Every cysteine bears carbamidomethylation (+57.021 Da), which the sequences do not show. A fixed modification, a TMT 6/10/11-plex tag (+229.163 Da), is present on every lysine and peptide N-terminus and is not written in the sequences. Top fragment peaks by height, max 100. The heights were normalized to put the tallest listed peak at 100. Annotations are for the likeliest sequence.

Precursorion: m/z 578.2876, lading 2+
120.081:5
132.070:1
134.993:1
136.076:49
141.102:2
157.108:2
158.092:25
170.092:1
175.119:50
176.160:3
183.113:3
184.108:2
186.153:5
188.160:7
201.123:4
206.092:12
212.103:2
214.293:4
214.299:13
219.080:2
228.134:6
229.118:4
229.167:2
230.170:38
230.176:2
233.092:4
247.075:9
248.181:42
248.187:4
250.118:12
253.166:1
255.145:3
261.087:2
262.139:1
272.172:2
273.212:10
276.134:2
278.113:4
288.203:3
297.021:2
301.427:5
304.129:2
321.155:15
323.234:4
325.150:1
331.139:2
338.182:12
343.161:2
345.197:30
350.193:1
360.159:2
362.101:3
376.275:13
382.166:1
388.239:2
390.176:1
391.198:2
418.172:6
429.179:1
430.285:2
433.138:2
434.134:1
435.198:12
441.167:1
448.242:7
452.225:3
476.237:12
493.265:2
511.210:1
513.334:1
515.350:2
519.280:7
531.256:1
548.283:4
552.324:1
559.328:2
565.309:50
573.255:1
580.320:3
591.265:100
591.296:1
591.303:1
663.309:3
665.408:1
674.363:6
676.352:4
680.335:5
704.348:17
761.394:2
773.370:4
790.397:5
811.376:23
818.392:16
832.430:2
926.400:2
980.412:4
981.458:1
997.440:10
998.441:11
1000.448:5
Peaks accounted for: {"y1": 175.12, "y2": 338.18, "y3": 452.23, "y4": 565.31, "y5": 680.34, "y6": 811.38, "b1": 345.20, "b2": 476.24, "b3": 591.27, "b4": 704.35, "b5": 818.39, "b6": 981.46, "y1-H2O": 157.11, "y1-NH3": 158.09, "y2-NH3": 321.16, "y3-NH3": 435.20, "y4-NH3": 548.28, "y5-NH3": 663.31, "b3-H2O": 573.26, "a2": 448.24, "a4": 676.35, "a5": 790.40, "int. DL-CO": 201.12, "int. MD-CO": 219.08, "int. LN": 228.13, "int. DL": 229.12, "int. MD": 247.08, "int. NY-CO": 250.12, "int. NY": 278.11, "int. DLN": 343.16, "int. MDL": 360.16, "int. LNY": 391.20, "Y immonium": 136.08, "tag ion": 230.17}
Top hit: DMDLNYR (near certain, 99%)
Mods: only the fixed ones; Formula: C46[13C]4H79N12[15N]O16S; Monoisotopic mass: 1154.5593 Da; Precursor mass error: +1.2 ppm; Explained intensity: 67%; Source protein: BTB/POZ domain-containing protein 9 (Btbd9, Q8C726); Protein positions: 262-268; Order not shown by the fragments: none

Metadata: Sample source (organism): Mus musculus. Sample conditions: run type: fraction series; material: hippocampus; time: 12 months of age; extract: RIPA-insoluble fraction (8 M urea, 2% SDS); tmt mix: wild type and N40K transgenic; fraction: 29. For digestion, trypsin was used. Fragmentation by HCD; spectra measured on Q Exactive HF.